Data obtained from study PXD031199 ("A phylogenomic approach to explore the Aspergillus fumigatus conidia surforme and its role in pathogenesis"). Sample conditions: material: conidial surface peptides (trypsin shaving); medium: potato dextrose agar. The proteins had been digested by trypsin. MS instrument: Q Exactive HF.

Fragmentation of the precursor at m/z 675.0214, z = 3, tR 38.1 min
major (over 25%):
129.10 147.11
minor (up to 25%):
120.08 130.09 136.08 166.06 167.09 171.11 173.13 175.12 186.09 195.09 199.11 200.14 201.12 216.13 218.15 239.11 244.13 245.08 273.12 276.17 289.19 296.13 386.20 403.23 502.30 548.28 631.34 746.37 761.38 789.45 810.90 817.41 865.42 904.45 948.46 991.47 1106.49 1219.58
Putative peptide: KSGQFKKLDSSADEVNAAK
Assignment confidence: secure
Mods: none | Theoretical neutral mass: 2022.0382 Da | Intensity explained: 75% | Bond coverage: 13 of 18 | Order taken from the database: K1-S2, G3-F5
Fragment annotation: Imm-F (120.08) | y1-18 (129.10) | y1-17 (130.09) | y1 (147.11) | internal GQ (186.09) | b2-17 (199.11) | y2-18 (200.14) | y2-17 (201.12) | b2 (216.13) | y2 (218.15) | internal DE (245.08) | internal SGQ (273.12) | internal FK (276.17) | y3 (289.19) | y4-17 (386.20) | y4 (403.23) | y5 (502.30) | b5 (548.28) | y6 (631.34) | y7 (746.37) | b14^2 (761.38) | y8 (817.41) | y10 (991.47) | y11 (1106.49) | y12 (1219.58)